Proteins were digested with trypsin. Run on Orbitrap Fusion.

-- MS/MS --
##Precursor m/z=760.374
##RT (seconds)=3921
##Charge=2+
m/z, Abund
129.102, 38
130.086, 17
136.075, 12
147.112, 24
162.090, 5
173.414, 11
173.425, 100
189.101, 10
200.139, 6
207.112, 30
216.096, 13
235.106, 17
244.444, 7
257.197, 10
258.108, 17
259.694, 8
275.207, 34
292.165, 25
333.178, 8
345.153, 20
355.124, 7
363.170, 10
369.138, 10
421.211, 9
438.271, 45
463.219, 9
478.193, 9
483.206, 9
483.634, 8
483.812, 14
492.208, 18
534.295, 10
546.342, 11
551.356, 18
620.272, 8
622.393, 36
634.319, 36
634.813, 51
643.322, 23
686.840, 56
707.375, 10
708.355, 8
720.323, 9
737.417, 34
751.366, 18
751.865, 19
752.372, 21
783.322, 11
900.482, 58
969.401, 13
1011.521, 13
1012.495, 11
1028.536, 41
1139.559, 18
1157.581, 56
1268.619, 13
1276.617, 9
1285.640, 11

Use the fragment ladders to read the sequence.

The neutral mass of the precursor (m/z 760.374, 2+) is 1518.733 Da.

y ladder (C-terminus first), start = water + proton (19.018):
y1 147.112: +128.094 = K
y2 275.207: +128.095 = K
y3 438.271: +163.064 = Y
y4 551.356: +113.085 = L/I
y5 622.393: +71.037 = A
y6 737.417: +115.024 = D
y7 900.482: +163.065 = Y
y8 1028.536: +128.054 = Q
y9 1157.581: +129.045 = E
y10 1285.640: +128.059 = Q
The gap from the last y ion to the whole peptide (MH+) is 234.10, which corresponds to a gap (could be A + Y, or F + S, or H + P, in either order)

For the b series, read from the N-terminus and start from a proton (1.007):
b2 235.106: +234.099 = a gap (could be A + Y, or F + S, or H + P, in either order)
b3 363.170: +128.064 = Q
b4 492.208: +129.038 = E
b5 620.272: +128.064 = Q
b6 783.322: +163.050 = Y
b(n) 969.401: +186.079 = a gap (could be W, or A + D, or E + G, in either order)

Partial sequence: {234.099}QEQYDALYKK. L is written for L/I.

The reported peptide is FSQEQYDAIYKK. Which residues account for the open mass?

FS weighs 234.100, for the gap of 234.099.
The peptide's calculated mass is 1518.735 Da.

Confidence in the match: very strong, 99%
Annotation: 900.48 -> y7, 1157.58 -> y9, 686.84 -> y11(2+), 634.81 -> y10-NH3(2+), 438.27 -> y3, 1028.54 -> y8, 129.10 -> y1-H2O, 622.39 -> y5, 634.32 -> y10-H2O(2+), 737.42 -> y6, 275.21 -> y2, 207.11 -> a2, 292.17 -> YK internal, 147.11 -> y1, 643.32 -> y10(2+), 752.37 -> parent-NH3(2+) M+1, 345.15 -> b3-H2O, 751.87 -> parent-NH3(2+), 551.36 -> y4, 492.21 -> b4, 1139.56 -> y9-H2O, 751.37 -> parent-H2O(2+), 130.09 -> y1-NH3, 258.11 -> QE internal, 235.11 -> b2, 1268.62 -> y10-NH3, 969.40 -> b8, 216.10 -> SQ internal, 1011.52 -> y8-NH3, 136.08 -> Imm-Y, 1285.64 -> y10, 783.32 -> b6, 363.17 -> b3, 257.20 -> y2-H2O, 478.19 -> QYDA internal, 463.22 -> YDAI internal, 620.27 -> b5